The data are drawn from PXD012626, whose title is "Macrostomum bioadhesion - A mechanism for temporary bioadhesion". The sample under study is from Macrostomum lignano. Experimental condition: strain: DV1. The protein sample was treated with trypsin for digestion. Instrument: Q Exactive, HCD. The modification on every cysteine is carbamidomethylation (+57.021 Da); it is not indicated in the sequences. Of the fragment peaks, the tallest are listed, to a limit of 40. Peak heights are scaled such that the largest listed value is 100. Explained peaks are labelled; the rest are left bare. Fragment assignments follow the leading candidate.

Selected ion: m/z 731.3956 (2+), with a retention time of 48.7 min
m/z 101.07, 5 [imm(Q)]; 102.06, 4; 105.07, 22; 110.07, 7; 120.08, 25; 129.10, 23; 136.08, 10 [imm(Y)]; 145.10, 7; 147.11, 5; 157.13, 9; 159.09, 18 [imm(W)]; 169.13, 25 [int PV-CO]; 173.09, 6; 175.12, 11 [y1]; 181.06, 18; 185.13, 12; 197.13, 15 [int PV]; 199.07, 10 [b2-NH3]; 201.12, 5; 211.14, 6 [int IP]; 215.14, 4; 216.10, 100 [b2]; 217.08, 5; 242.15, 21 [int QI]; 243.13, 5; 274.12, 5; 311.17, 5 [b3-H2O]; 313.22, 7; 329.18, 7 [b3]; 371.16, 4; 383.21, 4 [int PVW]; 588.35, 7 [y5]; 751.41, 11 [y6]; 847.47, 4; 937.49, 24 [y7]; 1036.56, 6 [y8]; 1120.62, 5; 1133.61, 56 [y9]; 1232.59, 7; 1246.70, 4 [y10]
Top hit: SQIPVWYSNLVR
Conf.: very strong, 99%
Modified residues: none
Monoisotopic mass: 1460.7776 Da
Mass error: -0.7 ppm
Bond coverage: 7 of 11
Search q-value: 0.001
Measured neutral mass: 1460.777 Da
Residues the ladder does not order: S1-Q2, S8-V11